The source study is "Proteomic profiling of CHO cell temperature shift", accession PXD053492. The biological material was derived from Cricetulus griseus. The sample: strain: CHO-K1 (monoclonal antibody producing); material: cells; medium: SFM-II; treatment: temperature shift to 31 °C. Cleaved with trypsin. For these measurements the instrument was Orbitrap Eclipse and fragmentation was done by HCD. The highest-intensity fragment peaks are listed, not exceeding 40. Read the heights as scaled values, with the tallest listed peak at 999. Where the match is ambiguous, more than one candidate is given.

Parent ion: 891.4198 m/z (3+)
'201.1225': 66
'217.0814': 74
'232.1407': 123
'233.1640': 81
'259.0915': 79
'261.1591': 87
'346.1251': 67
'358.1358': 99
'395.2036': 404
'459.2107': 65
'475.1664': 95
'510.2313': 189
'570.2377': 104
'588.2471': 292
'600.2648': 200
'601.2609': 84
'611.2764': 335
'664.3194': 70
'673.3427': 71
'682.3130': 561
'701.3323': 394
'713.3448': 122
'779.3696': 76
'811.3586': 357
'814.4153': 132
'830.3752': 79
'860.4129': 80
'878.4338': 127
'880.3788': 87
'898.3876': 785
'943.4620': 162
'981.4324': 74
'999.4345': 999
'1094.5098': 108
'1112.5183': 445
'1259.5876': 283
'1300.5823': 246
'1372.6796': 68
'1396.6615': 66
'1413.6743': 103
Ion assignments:
201.1225,b2
217.0814,int(SE)
232.1407,y2
233.1640,int(LF-CO)
259.0915,int(EE)
261.1591,int(LF)
346.1251,int(SEE)
358.1358,int(NQD)
395.2036,y3
459.2107,b4
475.1664,int(SEEE)
510.2313,y4
570.2377,b5-H2O
588.2471,b5
611.2764,y5
673.3427,a6
682.3130,y6
701.3323,b6
811.3586,y7
814.4153,b7
880.3788,y8-H2O
898.3876,y8
943.4620,b8
981.4324,y9-H2O
999.4345,y9
1094.5098,y10-H2O
1112.5183,y10
1259.5876,y11
1300.5823,b11
1372.6796,y12
1396.6615,b12-NH3
1413.6743,b12
Potential peptides:
#1 LSEEEILENQDLFLTSEATDYGR (0.99)
Modifications: none
Formula: C115H178N28O45
Explained intensity: 89%
Bond coverage: 17 of 22
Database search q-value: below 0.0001
Observed mass: 2671.238 Da